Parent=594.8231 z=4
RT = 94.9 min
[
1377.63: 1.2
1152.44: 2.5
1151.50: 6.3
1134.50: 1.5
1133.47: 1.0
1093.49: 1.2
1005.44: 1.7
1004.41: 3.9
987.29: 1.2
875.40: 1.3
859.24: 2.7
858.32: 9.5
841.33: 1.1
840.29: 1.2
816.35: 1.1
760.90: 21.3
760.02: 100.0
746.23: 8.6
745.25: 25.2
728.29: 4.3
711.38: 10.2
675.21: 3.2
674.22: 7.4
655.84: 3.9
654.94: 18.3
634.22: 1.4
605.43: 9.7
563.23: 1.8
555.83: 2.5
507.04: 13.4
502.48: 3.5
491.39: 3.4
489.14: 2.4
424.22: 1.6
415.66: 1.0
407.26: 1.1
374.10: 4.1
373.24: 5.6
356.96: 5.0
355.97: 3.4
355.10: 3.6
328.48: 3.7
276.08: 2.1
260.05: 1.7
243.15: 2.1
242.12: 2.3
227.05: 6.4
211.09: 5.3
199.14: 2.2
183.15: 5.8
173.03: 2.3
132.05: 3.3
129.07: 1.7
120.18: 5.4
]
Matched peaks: y8^2 at 491.39; y9^2 at 555.83; y10^2 at 605.43; y11^2 at 654.94; y12^2 at 711.38; y13^2 at 760.02; y13^3 at 507.04; b6 at 674.22; b7 at 745.25; b7^2 at 373.24; b8 at 858.32; b3-17 at 355.10; b7-17 at 728.29; b6 13C at 675.21; b7 13C at 746.23; b8 13C at 859.24
Putative peptide: KQDSSQAIPLVVESCIRFISR, confident, 99%
Mods: none
Elemental formula: C103H174N30O32S
Precursor error: +0.1 ppm
Intensity explained: 65%
Species: Mus musculus
Order not fixed by the main ion series: K1-Q6, S14-R21

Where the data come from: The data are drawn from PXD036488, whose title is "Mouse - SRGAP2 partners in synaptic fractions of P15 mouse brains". This sample is of Mus musculus origin. Enzymatic digestion was performed using trypsin. Tandem mass spectra were obtained on Orbitrap Fusion by means of HCD fragmentation. Fragments were measured at unit resolution, so match them within 0.5 m/z.